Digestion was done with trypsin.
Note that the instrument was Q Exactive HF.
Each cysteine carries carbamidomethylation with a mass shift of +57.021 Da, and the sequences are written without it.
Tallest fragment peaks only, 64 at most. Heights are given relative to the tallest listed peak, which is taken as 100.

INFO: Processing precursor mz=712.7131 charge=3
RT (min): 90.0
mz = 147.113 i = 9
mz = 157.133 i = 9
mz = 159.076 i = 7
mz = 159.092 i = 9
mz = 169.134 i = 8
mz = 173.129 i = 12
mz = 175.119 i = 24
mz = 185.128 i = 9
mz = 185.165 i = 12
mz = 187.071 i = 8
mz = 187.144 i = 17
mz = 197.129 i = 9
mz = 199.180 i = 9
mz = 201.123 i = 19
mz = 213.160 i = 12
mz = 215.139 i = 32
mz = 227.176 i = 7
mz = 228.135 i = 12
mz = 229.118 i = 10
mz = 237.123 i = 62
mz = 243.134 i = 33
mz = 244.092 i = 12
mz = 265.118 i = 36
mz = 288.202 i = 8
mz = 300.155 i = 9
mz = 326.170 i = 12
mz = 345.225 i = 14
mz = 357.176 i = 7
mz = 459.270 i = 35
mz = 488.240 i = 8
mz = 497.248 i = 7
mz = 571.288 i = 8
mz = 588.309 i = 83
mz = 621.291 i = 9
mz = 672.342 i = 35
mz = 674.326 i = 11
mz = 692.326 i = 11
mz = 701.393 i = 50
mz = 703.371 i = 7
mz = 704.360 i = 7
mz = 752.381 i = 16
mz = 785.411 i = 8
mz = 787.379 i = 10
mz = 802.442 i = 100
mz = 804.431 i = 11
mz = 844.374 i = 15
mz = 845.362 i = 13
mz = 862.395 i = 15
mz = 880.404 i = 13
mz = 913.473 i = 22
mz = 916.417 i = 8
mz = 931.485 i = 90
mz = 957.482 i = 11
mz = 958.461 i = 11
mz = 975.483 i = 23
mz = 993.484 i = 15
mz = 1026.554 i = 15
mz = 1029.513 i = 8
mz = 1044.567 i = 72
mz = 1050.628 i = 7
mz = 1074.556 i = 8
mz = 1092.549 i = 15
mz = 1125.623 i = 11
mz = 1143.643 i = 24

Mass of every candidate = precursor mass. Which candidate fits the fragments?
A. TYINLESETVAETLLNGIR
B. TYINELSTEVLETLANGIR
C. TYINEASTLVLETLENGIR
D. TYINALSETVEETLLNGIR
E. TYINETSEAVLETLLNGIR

TYINEASTLVLETLENGIR (C). Matched b and y ions stand at 5 for A, 6 for B, 16 for C, 9 for D and 6 for E.

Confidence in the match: very high
Peak labels: 175.12 (y1), 288.20 (y2), 345.23 (y3), 459.27 (y4), 588.31 (y5), 701.39 (y6), 802.44 (y7), 931.49 (y8), 1044.57 (y9), 1143.64 (y10), 265.12 (b2), 621.29 (b5), 692.33 (b6), 880.40 (b8), 993.48 (b9), 1092.55 (b10), 571.29 (y5-NH3), 785.41 (y7-NH3), 913.47 (y8-H2O), 1026.55 (y9-H2O), 1125.62 (y10-H2O), 862.40 (b8-H2O), 975.48 (b9-H2O), 1074.56 (b10-H2O), 237.12 (a2), 159.08 (internal-AS), 185.17 (internal-LV-CO), 187.14 (internal-TL-CO), 197.13 (internal-TL-H2O), 213.16 (internal-LV), 215.14 (internal-TL), 228.14 (internal-IN), 243.13 (internal-LE), 244.09 (internal-NE), 357.18 (internal-INE)